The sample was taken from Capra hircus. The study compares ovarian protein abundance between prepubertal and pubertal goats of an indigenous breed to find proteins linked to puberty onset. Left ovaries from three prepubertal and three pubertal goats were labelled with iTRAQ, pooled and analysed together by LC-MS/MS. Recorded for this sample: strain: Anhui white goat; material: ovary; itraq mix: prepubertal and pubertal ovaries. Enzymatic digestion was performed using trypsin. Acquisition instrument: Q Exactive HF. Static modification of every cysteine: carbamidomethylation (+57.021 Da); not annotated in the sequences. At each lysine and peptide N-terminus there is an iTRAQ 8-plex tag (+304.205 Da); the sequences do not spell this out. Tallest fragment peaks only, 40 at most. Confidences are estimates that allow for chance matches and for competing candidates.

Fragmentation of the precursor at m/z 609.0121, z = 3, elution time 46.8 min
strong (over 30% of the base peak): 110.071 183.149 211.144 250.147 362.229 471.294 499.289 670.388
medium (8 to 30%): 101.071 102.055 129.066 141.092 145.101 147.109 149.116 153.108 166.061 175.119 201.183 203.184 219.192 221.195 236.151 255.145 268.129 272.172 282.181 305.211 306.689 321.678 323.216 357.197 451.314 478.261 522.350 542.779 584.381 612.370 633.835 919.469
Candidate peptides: {"GHIPLAFDPTSIPR": "strong"}
Mods: only the fixed ones; Molecular formula: C77[13C]7H133N22[15N]O22; Share of listed intensity explained: 63%; Cleavages seen: 6 of 13; Residues the ladder does not order: P4-D8, P9-I12
Interpreted peaks:
y6: 670.388
b2: 499.289
Imm-H: 110.071
b1: 362.229
int. IP-CO: 183.149
a2: 471.294
int. IP: 211.144
b2 2+: 250.147
b3: 612.370
int. PLA: 282.181
y2-NH3: 255.145
y2: 272.172
whole tag: 305.211
b3 2+: 306.689
a3: 584.381
y1: 175.119